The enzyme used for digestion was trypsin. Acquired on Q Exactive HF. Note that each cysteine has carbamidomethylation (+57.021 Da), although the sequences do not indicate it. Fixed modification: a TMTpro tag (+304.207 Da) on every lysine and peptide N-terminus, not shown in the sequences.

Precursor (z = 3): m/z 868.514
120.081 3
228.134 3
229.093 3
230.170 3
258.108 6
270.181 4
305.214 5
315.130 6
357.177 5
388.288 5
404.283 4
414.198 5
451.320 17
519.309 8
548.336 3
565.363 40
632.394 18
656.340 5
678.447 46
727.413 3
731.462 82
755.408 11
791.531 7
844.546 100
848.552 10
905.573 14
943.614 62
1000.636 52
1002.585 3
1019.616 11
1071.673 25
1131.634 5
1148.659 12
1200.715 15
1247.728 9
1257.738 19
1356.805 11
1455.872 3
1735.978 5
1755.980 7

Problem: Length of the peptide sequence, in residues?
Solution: Number of residues: 20.

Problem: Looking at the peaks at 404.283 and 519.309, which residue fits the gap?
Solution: Taking the difference yields 115.026, in agreement with aspartate (D), residue mass 115.027.

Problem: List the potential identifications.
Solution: VDLVIVGAEGVVENGGIINK
Reliability: confident, 99%

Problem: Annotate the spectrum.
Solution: int IN 228.134, int NGG 229.093, int GAE 258.108, int IVG 270.181, cleaved tag 305.214, int GAEG 315.130, int VGAE 357.177, b1 404.283, y1 451.320, b2 519.309, y2-17 548.336, y2 565.363, b3 632.394, y3 678.447, b4 731.462, y4 791.531, b5 844.546, y5 848.552, y6 905.573, b6 943.614, b7 1000.636, y7-17 1002.585, y7 1019.616, b8 1071.673, y8-17 1131.634, y8 1148.659, b9 1200.715, y9 1247.728, b10 1257.738, b11 1356.805, b12 1455.872, b15 1755.980

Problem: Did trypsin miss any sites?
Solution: No, none.

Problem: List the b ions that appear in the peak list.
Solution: b1, b2, b3, b4, b5, b6, b7, b8, b9, b10, b11, b12 and b15.